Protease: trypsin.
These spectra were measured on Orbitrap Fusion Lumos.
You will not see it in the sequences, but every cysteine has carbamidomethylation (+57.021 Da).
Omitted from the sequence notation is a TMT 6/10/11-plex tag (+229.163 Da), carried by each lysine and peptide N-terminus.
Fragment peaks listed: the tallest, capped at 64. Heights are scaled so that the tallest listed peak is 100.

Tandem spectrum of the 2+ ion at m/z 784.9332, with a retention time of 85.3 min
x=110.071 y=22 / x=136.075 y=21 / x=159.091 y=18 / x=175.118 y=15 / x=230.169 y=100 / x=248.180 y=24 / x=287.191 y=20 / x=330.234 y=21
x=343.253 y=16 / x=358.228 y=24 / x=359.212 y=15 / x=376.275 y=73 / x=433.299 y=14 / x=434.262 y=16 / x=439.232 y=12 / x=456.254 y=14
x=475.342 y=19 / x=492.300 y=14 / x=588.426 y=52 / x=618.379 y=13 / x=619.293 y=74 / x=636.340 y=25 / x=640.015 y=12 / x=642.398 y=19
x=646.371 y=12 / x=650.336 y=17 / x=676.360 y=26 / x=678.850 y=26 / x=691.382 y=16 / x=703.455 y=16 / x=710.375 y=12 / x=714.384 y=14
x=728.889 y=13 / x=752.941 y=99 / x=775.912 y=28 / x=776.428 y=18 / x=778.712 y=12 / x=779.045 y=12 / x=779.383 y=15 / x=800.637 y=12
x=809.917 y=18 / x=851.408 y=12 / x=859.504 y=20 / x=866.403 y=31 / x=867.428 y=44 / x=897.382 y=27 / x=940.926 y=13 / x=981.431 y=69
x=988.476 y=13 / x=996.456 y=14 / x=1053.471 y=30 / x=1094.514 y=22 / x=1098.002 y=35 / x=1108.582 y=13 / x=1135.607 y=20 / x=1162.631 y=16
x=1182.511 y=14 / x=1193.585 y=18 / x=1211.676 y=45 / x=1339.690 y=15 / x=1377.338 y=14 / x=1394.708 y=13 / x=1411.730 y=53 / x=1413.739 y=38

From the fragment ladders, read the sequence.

Precursor m/z 784.9332, charge 2+, neutral mass 1567.852 Da.

In the y series, reading runs from the C-terminus and begins at water plus a proton (19.018):
y1 376.275: +357.257 = K(+229.16)
y2 475.342: +99.067 = V
y3 588.426: +113.084 = L/I
y4 703.455: +115.029 = D
y(n) 1135.607: +432.152 = a gap of unknown composition
What remains between the final y ion and the whole peptide (MH+)? 433.25 = a gap that may be F + G, after taking off the terminal +229.16 (this step gives no order)

From a start of one proton (1.007), the b ions read from the N-terminal end:
b1 287.191: +286.184 = G with the terminal +229.16
b2 434.262: +147.071 = F
b(n) 866.403: +432.141 = a gap of unknown composition
b(n) 981.431: +115.028 = D
b(n) 1094.514: +113.083 = L/I
b(n) 1193.585: +99.071 = V
Spacing between the final b ion and MH+ minus water: 357.26 = K(+229.16)

That gives GF[432.141 Da]DLVK; these steps do not settle the rest. Read L as L or I.

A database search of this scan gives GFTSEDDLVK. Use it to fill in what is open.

432.141 = TSED (calculated 432.149)
Peptide mass: 1567.850 Da (calculated).

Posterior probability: 99%
Identified fragments:
m/z 230.169: whole tag
m/z 287.191: b1
m/z 376.275: y1
m/z 434.262: b2
m/z 475.342: y2
m/z 588.426: y3
m/z 703.455: y4
m/z 866.403: b6
m/z 981.431: b7
m/z 1094.514: b8
m/z 1135.607: y8
m/z 1193.585: b9